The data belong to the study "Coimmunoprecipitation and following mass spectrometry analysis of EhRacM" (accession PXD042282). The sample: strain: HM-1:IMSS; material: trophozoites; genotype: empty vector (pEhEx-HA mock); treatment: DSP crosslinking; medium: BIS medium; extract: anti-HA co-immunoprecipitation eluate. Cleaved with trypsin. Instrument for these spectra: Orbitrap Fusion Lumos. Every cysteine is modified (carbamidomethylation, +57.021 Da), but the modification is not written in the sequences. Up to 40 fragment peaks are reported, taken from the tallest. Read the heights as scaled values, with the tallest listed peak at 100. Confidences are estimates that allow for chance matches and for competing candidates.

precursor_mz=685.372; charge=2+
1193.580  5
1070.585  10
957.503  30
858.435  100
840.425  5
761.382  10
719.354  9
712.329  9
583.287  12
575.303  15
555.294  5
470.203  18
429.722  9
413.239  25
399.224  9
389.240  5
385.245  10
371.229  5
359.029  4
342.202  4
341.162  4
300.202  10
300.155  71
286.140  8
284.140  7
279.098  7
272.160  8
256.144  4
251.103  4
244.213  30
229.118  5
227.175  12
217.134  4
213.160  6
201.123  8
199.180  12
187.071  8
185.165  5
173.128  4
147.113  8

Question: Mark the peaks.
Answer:
y1 +K: 147.113
y3 +IE: 389.240
y5 +GE: 575.303
y6 +W: 761.382
y7 +P: 858.435
y7(2+): 429.722
y8 +V: 957.503
y9 +I: 1070.585
b2 +AD: 187.071
b3 +I: 300.155
b4 +I: 413.239
y3-H2O: 371.229
y7-H2O: 840.425
a3: 272.160
a4: 385.245
internal-IV-CO: 185.165
internal-II-CO: 199.180
internal-DI-CO: 201.123
internal-IV: 213.160
internal-II: 227.175
internal-DI: 229.118
internal-PW-CO: 256.144
internal-PW: 284.140
internal-PWG: 341.162
internal-DII: 342.202
internal-PWGE: 470.203
internal-PWGEI: 583.287
internal-PWGEIE: 712.329

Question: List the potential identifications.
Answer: ADIIVPWGEIEK
Match probability: 99%
Other contenders: -

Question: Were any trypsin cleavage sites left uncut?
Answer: None present.